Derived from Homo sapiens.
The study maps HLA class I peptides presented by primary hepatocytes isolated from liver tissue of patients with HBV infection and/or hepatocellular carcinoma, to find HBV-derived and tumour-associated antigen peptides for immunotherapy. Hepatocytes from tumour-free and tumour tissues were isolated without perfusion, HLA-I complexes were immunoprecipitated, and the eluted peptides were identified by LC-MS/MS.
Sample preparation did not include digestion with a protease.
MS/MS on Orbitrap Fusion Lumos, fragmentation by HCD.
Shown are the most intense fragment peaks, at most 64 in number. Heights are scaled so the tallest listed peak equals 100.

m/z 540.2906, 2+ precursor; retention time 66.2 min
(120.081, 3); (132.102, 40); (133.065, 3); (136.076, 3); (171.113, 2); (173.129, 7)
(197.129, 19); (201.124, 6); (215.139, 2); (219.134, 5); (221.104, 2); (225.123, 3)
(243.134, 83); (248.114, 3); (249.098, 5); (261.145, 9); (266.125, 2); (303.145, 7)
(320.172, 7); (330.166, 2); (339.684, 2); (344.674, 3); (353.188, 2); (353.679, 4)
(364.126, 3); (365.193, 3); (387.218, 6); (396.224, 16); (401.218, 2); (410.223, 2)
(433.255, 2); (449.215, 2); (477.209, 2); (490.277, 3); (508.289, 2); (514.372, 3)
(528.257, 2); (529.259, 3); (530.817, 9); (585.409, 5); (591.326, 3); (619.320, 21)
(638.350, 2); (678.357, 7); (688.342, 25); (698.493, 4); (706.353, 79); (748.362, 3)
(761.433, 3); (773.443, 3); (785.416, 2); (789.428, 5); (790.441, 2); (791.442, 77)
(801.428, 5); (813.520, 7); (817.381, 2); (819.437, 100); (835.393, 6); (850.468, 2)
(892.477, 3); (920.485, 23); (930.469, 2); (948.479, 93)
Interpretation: YRIGESIEL, 99%
Formula: C48H78N12O16 | Calculated monoisotopic mass: 1078.5659 Da | Mass error: +0.7 ppm | Measured neutral mass: 1078.567 Da | Stretches of unproven order: Y1-R2
Interpreted peaks: 132.102 [y1], 136.076 [immonium Y], 171.113 [internal IG], 173.129 [internal SI-28], 201.124 [internal SI], 243.134 [y2-18], 261.145 [y2], 303.145 [b2-17], 320.172 [b2], 330.166 [internal ESI], 344.674 [b6-18^2], 353.679 [b6^2], 401.218 [b7-18^2], 410.223 [b7^2], 433.255 [b3], 490.277 [b4], 591.326 [a5], 619.320 [b5], 688.342 [b6-18], 706.353 [b6], 801.428 [b7-18], 819.437 [b7], 920.485 [a8], 930.469 [b8-18], 948.479 [b8]
Further peaks fit a co-eluting peptide: QHDLALLRL, 2+, precursor 539.82. Ions: 266.125 [b2], 514.372 [y4], 585.409 [y5], 678.357 [b6], 698.493 [y6], 791.442 [b7], 813.520 [y7]